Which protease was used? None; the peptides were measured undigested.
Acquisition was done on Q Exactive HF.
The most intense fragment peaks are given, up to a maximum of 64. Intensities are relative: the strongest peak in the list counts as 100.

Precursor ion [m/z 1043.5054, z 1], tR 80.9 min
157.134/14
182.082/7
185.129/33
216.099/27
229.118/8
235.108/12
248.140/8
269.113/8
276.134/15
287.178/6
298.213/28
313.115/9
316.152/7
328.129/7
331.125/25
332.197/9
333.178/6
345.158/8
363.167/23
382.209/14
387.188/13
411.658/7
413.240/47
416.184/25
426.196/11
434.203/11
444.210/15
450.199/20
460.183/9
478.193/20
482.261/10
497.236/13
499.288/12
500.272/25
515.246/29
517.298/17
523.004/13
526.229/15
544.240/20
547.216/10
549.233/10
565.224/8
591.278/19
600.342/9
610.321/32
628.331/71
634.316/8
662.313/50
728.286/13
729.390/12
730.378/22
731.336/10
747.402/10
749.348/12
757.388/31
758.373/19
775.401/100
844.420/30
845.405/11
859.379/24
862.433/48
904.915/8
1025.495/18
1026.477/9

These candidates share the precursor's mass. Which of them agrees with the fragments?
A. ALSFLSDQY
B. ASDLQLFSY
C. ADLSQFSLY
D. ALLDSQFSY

D, ALLDSQFSY. Match counts for b and y ions: 4 for A, 8 for B, 6 for C and 12 for D.

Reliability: 99%
What each peak is: a2 (157.13) | y1 (182.08) | b2 (185.13) | internal SQ (216.10) | internal LD (229.12) | internal FS (235.11) | internal QF-CO (248.14) | y2 (269.11) | internal QF (276.13) | b3 (298.21) | internal DSQ-H2O (313.12) | internal LDS (316.15) | internal DSQ (331.13) | internal SQF-H2O (345.16) | internal SQF (363.17) | b4 (413.24) | y3 (416.18) | internal LDSQ (444.21) | internal SQFS (450.20) | internal DSQF (478.19) | b5-H2O (482.26) | b5 (500.27) | y4-H2O (526.23) | y4 (544.24) | b6-H2O (610.32) | b6 (628.33) | y6-H2O (728.29) | a7 (747.40) | b7-H2O (757.39) | b7-NH3 (758.37) | b7 (775.40) | b8-H2O (844.42) | b8-NH3 (845.41) | y7 (859.38) | b8 (862.43) | precursor-H2O (1025.50) | precursor-NH3 (1026.48)